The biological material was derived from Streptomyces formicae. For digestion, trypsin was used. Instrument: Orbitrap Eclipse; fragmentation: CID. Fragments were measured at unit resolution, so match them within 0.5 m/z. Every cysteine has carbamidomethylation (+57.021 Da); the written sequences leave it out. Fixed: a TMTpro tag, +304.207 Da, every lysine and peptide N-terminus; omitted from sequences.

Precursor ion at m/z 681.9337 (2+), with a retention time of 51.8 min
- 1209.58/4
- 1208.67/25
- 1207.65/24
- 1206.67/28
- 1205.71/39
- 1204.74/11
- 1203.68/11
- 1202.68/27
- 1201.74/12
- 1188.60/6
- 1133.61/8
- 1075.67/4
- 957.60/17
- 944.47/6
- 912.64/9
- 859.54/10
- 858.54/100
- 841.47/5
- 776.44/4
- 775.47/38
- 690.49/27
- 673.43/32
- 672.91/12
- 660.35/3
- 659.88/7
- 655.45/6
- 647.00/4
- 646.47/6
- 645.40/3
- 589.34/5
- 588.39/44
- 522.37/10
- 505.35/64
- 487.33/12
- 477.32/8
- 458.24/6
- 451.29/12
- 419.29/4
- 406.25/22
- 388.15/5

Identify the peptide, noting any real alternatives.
{"TVPAPAAK": 0.99}

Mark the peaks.
| m/z | ion |
|---|---|
| 406.25 | b1 |
| 451.29 | y1 |
| 477.32 | a2 |
| 487.33 | b2-H2O |
| 505.35 | b2 |
| 522.37 | y2 |
| 645.40 | a4 |
| 655.45 | b4-H2O |
| 672.91 | precursor-H2O++ |
| 690.49 | y4 |
| 858.54 | y6 |
| 859.54 | y6 iso1 |
| 912.64 | b7 |
| 957.60 | y7 |

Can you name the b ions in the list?
b1, b2 and b7.